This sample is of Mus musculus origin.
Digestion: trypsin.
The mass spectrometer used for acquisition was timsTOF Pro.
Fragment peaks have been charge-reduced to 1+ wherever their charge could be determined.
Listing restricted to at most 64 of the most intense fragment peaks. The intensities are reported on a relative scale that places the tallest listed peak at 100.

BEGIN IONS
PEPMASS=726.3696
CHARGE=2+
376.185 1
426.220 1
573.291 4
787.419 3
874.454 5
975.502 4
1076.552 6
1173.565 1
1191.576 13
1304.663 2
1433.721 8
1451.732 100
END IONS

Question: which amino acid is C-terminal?
Residue: arginine (R).

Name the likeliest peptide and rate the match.
FIDTTSK[hydroxyisobutyryl]FGHGR
Match probability: 90%

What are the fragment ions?
376.185 b3+; 426.220 y4+; 573.291 y5+; 787.419 y6+; 874.454 y7+; 975.502 y8+; 1076.552 y9+; 1173.565 y10-H2O+; 1191.576 y10+; 1304.663 y11+; 1451.732 parent+

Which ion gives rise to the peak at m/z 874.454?
m/z 874.454 = y7+; the last 7 residues (SKFGHGR), charge 1+.

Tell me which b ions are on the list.
b3.

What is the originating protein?
Large ribosomal subunit protein uL3 (Rpl3, P27659), residues 367 to 378.

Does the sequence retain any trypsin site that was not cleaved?
Zero missed sites.